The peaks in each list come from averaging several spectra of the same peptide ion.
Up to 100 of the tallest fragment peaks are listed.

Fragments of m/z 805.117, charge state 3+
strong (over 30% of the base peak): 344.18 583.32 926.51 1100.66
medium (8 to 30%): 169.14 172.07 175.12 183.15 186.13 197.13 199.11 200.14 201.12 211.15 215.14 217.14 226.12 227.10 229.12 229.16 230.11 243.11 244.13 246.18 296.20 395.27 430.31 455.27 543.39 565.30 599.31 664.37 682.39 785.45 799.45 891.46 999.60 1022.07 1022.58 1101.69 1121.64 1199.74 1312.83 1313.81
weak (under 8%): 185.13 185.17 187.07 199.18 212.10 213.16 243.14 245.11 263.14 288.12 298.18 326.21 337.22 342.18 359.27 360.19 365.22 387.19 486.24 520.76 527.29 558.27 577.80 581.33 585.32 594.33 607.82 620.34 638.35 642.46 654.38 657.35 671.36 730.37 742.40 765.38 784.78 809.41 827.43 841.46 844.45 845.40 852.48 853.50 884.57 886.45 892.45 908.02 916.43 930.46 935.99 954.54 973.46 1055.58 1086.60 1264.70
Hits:
* (carb)-QAKDIMDAGKLVTDELVIALVK - 99%
Mods: carbamylation on the N-terminus; Formula: C106H185N27O34S; Theoretical neutral mass: 2412.3298 Da; Backbone bonds with an ion: 19 of 21
What each peak is: b1 = 172.07, y2-NH3 = 229.16, b2 = 243.11, y2 = 246.18, y3 = 359.27, y4 = 430.31, b4 = 486.24, y5 = 543.39, b5-H2O = 581.33, b5 = 599.31, b11²⁺ = 607.82, y6 = 642.46, b12²⁺ = 657.35, b6 = 730.37, b14²⁺ = 765.38, precursor-NH3³⁺ = 799.45, b7 = 845.40, y8 = 884.57, b16²⁺ = 886.45, y17²⁺ = 908.02, b8 = 916.43, b17²⁺ = 935.99, b9 = 973.46, y9 = 999.60, y19²⁺ = 1022.07, y19²⁺+i = 1022.58, y10 = 1100.66, y21²⁺ = 1121.64, y11 = 1199.74, y12 = 1312.83

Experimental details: The specimen is from Escherichia coli. Method used for fragmentation: HCD.